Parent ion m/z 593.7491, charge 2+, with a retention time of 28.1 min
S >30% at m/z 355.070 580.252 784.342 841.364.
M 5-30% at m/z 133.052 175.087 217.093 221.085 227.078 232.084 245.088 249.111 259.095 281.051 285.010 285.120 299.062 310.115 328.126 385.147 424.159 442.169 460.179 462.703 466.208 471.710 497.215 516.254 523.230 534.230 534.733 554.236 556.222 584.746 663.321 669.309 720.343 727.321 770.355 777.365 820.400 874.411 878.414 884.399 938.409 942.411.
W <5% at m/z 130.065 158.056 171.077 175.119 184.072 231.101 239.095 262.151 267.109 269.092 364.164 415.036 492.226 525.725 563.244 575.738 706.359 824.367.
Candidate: [Carbamyl]-GGSTGGFGGGM[Oxidation]SR (high)
Mods: carbamylation on the N-terminus and oxidation on M11
Theoretical neutral mass: 1185.4833 Da
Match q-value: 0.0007
Taxon: Dehalococcoides mccartyi
Measured neutral mass: 1185.484 Da
Order taken from the database: G1-G2, G10-M11
Peak labels:
y1+: 175.12
y2+: 262.15
y4+: 466.21
y5+: 523.23
y6+: 580.25
y7+: 727.32
y7++: 364.16
y8+: 784.34
y9+: 841.36
y10+: 942.41
y10++: 471.71
b2+: 158.06
b3+: 245.09
b6+: 460.18
y6-CH4SO+: 516.25
y7-CH4SO+: 663.32
y8-CH4SO+: 720.34
y9-CH4SO+: 777.37
y10-CH4SO+: 878.41
y10-H2O++: 462.70
y12-H2O++: 534.73
b3-H2O+: 227.08
b4-H2O+: 328.13
b5-H2O+: 385.15
b6-H2O+: 442.17
a3+: 217.09
precursor-H2O++: 584.75

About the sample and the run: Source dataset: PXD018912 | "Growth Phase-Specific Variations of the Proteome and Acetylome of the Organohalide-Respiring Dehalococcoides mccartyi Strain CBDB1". This one is from Dehalococcoides mccartyi CBDB1. Urea lysis with freeze/thaw and sonication, DTT/IAA, trypsin digestion, C18 desalting; acetyl-lysine peptides enriched with PTMScan antibody beads; nanoLC C18 100 min gradient, Orbitrap Fusion or Q Exactive HF, HCD data-dependent acquisition. Experimental condition: strain: CBDB1; material: cells; medium: carbonate-buffered synthetic medium with acetate, hydrogen and 1,2,3-trichlorobenzene. Enzymatic digestion was performed using trypsin.